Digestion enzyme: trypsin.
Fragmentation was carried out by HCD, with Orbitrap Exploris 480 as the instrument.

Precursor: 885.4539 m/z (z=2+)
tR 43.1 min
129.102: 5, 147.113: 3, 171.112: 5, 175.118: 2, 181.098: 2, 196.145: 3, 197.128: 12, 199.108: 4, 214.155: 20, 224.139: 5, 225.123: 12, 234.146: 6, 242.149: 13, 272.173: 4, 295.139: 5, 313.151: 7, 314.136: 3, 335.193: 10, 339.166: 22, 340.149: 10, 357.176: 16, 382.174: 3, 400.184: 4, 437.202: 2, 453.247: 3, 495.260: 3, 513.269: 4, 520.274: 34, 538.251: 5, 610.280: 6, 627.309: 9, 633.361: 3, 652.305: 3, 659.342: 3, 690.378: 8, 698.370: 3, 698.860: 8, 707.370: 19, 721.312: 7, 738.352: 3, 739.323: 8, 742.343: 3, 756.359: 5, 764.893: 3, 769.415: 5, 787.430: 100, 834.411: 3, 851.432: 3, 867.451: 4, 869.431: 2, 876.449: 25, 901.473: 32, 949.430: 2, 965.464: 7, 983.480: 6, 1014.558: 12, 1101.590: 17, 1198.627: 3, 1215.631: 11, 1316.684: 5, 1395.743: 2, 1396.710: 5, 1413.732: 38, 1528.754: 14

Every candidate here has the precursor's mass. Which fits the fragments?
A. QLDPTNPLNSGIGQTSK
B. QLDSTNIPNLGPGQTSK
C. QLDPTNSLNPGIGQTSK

Option C: QLDPTNSLNPGIGQTSK. Matched b and y ions: 15 for A, 14 for B and 20 for C.

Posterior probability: 99%
Peak annotations:
y1-18	129.102
y1	147.113
internal-GI	171.112
internal-PT-18	181.098
internal-PT	199.108
a2	214.155
b2-18	224.139
b2-17	225.123
y2	234.146
b2	242.149
internal-PTN-18	295.139
internal-PTN	313.151
internal-DPT	314.136
y3	335.193
b3-18	339.166
b3-17	340.149
b3	357.176
internal-PTNS	400.184
b4-17	437.202
internal-PGIGQ	453.247
internal-PTNSL	513.269
y5	520.274
b5-17	538.251
internal-PTNSLN	627.309
y6	633.361
y7	690.378
y14-18^2	698.370
y14-17^2	698.860
y14^2	707.370
b7-17	739.323
b7	756.359
y8-18	769.415
y8	787.430
b8-18	851.432
b8	869.431
p-18^2	876.449
y9	901.473
b9-18	965.464
b9	983.480
y10	1014.558
y11	1101.590
y12	1215.631
y13	1316.684
y14-17	1396.710
y14	1413.732
y15	1528.754